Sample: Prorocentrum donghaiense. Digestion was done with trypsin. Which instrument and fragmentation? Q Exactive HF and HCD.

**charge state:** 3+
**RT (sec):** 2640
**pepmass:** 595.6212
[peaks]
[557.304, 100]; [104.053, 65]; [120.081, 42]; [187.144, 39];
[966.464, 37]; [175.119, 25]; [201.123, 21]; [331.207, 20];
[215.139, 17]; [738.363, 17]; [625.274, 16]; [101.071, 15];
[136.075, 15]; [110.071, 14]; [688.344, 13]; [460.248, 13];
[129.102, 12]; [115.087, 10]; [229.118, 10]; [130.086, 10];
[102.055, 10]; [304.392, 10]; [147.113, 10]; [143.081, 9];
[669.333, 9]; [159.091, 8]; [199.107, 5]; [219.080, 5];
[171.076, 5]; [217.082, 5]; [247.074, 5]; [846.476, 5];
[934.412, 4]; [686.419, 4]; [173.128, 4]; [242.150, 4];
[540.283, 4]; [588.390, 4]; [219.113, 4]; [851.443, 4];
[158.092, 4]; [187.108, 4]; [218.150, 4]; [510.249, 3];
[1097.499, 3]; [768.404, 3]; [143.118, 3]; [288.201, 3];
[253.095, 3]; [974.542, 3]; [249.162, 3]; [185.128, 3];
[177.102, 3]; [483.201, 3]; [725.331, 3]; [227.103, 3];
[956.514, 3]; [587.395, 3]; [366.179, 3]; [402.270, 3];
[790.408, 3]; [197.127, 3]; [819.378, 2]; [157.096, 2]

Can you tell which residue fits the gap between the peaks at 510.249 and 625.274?
The gap equals 115.025 and corresponds to aspartate (D), which has a residue mass of 115.027.

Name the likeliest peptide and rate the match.
AAVMHDIIDMMPEGVR - very strong

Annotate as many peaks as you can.
immonium E 102.06 | immonium M 104.05 | immonium H 110.07 | a2 115.09 | GV-CO internal 129.10 | b2 143.08 | GV internal 157.10 | y1-NH3 158.09 | y1 175.12 | PE-CO internal 199.11 | DI-CO internal 201.12 | DM-CO internal 219.08 | PE internal 227.10 | DI internal 229.12 | b3 242.15 | DM internal 247.07 | HD internal 253.10 | y3 331.21 | HDI internal 366.18 | y4 460.25 | VMHD internal 483.20 | b5 510.25 | y5-NH3 540.28 | y5 557.30 | b6 625.27 | y6 688.34 | b7 738.36 | y7 819.38 | b8 851.44 | y8 934.41 | b9 966.46 | b10 1097.50